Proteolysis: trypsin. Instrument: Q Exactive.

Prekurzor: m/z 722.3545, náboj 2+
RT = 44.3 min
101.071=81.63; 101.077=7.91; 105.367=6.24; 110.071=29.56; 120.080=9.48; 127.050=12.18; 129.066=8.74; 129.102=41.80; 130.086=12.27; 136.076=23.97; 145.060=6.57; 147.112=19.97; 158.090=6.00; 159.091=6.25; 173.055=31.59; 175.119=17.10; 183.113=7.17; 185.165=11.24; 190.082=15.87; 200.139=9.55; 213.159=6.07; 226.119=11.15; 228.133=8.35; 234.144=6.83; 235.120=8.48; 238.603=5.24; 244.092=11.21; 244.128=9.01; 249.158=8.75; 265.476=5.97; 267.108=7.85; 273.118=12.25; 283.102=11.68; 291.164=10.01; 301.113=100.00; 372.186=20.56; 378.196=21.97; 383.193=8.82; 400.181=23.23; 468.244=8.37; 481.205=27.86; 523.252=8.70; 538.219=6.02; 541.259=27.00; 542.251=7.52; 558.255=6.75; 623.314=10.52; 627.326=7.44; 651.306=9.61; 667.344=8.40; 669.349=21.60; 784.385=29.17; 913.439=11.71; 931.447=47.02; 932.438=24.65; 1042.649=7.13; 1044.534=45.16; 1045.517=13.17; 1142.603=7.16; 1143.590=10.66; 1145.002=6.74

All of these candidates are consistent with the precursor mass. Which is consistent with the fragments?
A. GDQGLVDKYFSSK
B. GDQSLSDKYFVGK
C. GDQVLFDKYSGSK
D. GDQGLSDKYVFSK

C (GDQVLFDKYSGSK). Count of matched b and y ions: 6 for A, 4 for B, 13 for C and 6 for D.

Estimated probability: 99%
Ion assignments: y1 +K (147.112), y2 +S (234.144), y3 +G (291.164), y4 +S (378.196), y5 +Y (541.259), y6 +K (669.349), y7 +D (784.385), y8 +F (931.447), y9 +L (1044.534), y10 +V (1143.590), b2 +GD (173.055), b3 +Q (301.113), b4 +V (400.181), y1-H2O (129.102), y1-NH3 (130.086), y5-H2O (523.252), y8-H2O (913.439), y11-H2O++ (627.326), b3-H2O (283.102), a2 (145.060), a3 (273.118), a4 (372.186), internal VL-CO (185.165), internal QV-CO (200.139), internal VL (213.159), internal QV (228.133), internal DQ (244.092), internal DK (244.128), immonium Q (101.071), immonium F (120.080), immonium Y (136.076)